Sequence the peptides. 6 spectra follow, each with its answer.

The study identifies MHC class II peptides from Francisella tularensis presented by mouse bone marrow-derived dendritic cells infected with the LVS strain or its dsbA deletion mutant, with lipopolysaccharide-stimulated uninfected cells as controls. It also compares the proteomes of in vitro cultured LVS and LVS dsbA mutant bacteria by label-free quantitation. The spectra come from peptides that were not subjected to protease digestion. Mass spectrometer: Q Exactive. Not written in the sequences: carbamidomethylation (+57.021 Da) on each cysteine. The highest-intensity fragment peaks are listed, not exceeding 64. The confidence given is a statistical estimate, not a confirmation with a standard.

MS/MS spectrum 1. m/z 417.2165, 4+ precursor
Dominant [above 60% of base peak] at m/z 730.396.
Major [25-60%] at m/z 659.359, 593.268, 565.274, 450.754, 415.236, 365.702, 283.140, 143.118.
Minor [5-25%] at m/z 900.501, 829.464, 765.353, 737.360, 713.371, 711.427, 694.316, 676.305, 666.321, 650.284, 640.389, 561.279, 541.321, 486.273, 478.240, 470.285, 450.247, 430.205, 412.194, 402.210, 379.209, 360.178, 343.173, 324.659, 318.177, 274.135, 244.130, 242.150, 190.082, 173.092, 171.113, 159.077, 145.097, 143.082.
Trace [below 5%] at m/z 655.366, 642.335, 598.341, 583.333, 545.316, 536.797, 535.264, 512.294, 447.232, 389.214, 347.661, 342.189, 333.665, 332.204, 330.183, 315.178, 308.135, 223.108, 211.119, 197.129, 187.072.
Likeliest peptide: IGFGLGGGAGLAGGFGGPGF [0.90]
Molecular formula: C78H112N20O21; Bonds covered: 7 of 19; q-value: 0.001
Explained peaks:
- 143.12: a2
- 171.11: b2
- 223.11: y2
- 242.15: internal AGL
- 318.18: b3
- 470.29: b5-18
- 545.32: b6
- 659.36: b8
- 730.40: b9
- 900.50: b11

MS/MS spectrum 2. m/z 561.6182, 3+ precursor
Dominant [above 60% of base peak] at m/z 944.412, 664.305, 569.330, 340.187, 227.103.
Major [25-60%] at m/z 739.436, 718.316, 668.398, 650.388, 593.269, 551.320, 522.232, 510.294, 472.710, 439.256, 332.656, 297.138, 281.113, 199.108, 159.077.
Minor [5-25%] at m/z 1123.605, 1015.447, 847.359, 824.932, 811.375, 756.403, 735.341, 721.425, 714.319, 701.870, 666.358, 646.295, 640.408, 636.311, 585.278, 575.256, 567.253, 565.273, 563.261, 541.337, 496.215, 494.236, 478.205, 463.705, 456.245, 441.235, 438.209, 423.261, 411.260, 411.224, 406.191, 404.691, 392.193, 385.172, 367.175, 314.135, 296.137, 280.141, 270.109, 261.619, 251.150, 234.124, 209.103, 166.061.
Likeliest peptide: KTPEIVAPESAHAAFD [0.99]
Molecular formula: C75H115N19O25; Bonds covered: 9 of 15; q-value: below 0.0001; Source protein: Sphingosine-1-phosphate lyase 1 (Sgpl1, Q8R0X7); Taxon: Mus musculus
Explained peaks:
- 280.14: internal AHA
- 281.11: y2
- 296.14: internal SAH
- 314.14: internal PES
- 340.19: internal PEI
- 367.18: internal SAHA
- 385.17: internal APES
- 439.26: internal PEIV
- 441.24: internal TPEI
- 456.25: b4
- 463.71: y9-18^2
- 472.71: y9^2
- 510.29: internal PEIVA
- 522.23: internal PESAH
- 541.34: a5
- 551.32: b5-18
- 569.33: b5
- 593.27: internal PESAHA
- 640.41: a6
- 650.39: b6-18
- 666.36: b13^2
- 668.40: b6
- 701.87: b14^2
- 718.32: y7
- 721.43: b7-18
- 739.44: b7
- 847.36: y8
- 944.41: y9
- 1015.45: y10
- 1123.61: b11

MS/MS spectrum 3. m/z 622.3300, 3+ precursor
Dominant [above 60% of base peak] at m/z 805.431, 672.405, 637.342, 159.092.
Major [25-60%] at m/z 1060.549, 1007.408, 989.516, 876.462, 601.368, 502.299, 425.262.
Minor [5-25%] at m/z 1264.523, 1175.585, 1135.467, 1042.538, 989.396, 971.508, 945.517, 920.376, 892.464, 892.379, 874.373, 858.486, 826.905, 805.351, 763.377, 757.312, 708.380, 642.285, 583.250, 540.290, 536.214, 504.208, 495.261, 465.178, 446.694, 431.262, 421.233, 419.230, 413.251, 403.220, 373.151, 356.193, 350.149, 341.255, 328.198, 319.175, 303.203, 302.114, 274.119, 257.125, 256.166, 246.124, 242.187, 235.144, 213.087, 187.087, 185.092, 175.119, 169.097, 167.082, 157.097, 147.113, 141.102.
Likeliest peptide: IKVYWDAPSPAPDHIR [0.99]
Molecular formula: C87H129N23O23; Bonds covered: 12 of 15; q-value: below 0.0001; Source protein: Ferric-chelate reductase 1 (FRRS1, Q8K385); Taxon: Mus musculus
Explained peaks:
- 141.10: internal AP-28
- 157.10: internal PS-28
- 159.09: immonium W
- 167.08: internal PS-18
- 169.10: internal AP
- 175.12: y1
- 185.09: internal PS
- 213.09: internal PD
- 242.19: b2
- 274.12: internal WD-28
- 302.11: internal WD
- 319.18: y5^2
- 341.26: b3
- 350.15: internal YW
- 373.15: internal WDA
- 403.22: b6^2
- 425.26: y3
- 465.18: internal YWD
- 495.26: y9^2
- 536.21: internal YWDA
- 540.29: y4
- 637.34: y5
- 708.38: y6
- 805.43: b6
- 876.46: b7
- 892.46: y8
- 971.51: y9-18
- 989.52: y9
- 1042.54: b9-18
- 1060.55: b9
- 1175.59: y11

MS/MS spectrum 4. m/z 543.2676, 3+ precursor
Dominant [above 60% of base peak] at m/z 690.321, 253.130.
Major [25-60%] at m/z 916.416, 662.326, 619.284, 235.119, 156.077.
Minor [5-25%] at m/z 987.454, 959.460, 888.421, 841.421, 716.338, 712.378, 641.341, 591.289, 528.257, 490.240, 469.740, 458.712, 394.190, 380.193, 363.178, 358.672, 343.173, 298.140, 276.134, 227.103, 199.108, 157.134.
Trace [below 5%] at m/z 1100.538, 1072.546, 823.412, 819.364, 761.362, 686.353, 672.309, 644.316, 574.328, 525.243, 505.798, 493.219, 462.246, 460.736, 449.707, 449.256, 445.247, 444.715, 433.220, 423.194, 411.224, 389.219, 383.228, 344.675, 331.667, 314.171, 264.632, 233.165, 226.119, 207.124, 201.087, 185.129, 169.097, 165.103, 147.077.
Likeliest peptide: GERFEAPEALFQPH [0.99]
Molecular formula: C74H106N20O22; Bonds covered: 10 of 13; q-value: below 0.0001; Source protein: Actin-related protein 2 (Actr2, P61161); Taxon: Mus musculus
Explained peaks:
- 156.08: y1
- 157.13: internal AL-28
- 169.10: internal AP
- 185.13: internal AL
- 199.11: internal PE-28
- 201.09: internal EA
- 226.12: internal QP
- 227.10: internal PE
- 235.12: y2-18
- 253.13: y2
- 264.63: y4^2
- 276.13: internal FQ
- 298.14: internal EAP
- 314.17: internal EAL
- 343.17: b3
- 363.18: y3-18
- 389.22: internal LFQ
- 394.19: b7^2
- 411.22: internal PEAL
- 433.22: internal ERF
- 449.71: b8-18^2
- 458.71: b8^2
- 460.74: y8-18^2
- 462.25: a4
- 469.74: y8^2
- 490.24: b4
- 528.26: y4
- 591.29: a5
- 619.28: b5
- 641.34: y5
- 662.33: a6
- 672.31: b6-18
- 686.35: internal PEALFQ
- 690.32: b6
- 712.38: y6
- 823.41: y7-18
- 841.42: y7
- 888.42: a8
- 916.42: b8
- 959.46: a9
- 987.45: b9
- 1072.55: a10
- 1100.54: b10

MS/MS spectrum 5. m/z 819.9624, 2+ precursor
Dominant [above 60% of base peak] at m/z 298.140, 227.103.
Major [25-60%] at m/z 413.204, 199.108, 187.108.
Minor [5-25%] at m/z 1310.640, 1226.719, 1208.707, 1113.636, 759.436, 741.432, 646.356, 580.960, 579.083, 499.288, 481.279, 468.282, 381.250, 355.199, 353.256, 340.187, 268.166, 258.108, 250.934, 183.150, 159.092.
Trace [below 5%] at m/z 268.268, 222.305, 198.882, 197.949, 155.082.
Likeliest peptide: EQKLFISPGLLPEAP [0.99]
Molecular formula: C77H123N17O22; Bonds covered: 7 of 14; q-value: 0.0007; Source protein: Protein GPR108 (Gpr108, Q91WD0); Taxon: Mus musculus
Explained peaks:
- 155.08: internal PG
- 187.11: y2
- 199.11: internal PE-28
- 227.10: internal PE
- 258.11: b2
- 268.17: internal PGL
- 298.14: y3-18
- 340.19: internal LPE
- 355.20: internal ISPG
- 381.25: internal PGLL
- 413.20: y4
- 481.28: b4-18
- 499.29: b4
- 646.36: b5
- 741.43: b6-18
- 759.44: b6
- 1113.64: b10
- 1208.71: b11-18
- 1226.72: b11

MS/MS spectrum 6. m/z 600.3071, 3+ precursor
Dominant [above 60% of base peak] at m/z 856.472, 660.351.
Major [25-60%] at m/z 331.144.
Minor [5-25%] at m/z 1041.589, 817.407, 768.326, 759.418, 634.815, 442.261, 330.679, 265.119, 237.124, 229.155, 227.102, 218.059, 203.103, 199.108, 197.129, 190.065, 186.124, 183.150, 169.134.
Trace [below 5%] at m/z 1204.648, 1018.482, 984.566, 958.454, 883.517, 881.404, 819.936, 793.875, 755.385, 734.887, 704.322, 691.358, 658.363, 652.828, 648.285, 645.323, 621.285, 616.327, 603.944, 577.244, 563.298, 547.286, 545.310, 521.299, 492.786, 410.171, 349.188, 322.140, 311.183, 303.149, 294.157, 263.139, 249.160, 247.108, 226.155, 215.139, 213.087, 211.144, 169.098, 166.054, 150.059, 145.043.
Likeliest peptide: CGLYTYGKPVPGRVTM [0.99]
Molecular formula: C80H127N21O22S2; Bonds covered: 11 of 15; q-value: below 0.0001; Source protein: Alpha-2-macroglobulin (A2M, Q7SIH1); Taxon: Bos taurus
Explained peaks:
- 150.06: y1
- 169.13: internal PV-28
- 186.12: internal GK
- 190.07: a2
- 197.13: internal PV
- 218.06: b2
- 226.16: internal KP
- 237.12: internal YT-28
- 247.11: internal YT-18
- 265.12: internal YT
- 303.15: a3
- 311.18: internal PGR
- 322.14: internal TYG
- 330.68: y6^2
- 331.14: b3
- 349.19: internal YGK
- 492.79: y9^2
- 521.30: y10^2
- 563.30: y5
- 577.24: b5-18
- 660.35: y6
- 734.89: y13^2
- 759.42: y7
- 819.94: y15^2
- 856.47: y8
- 984.57: y9
- 1041.59: y10
- 1204.65: y11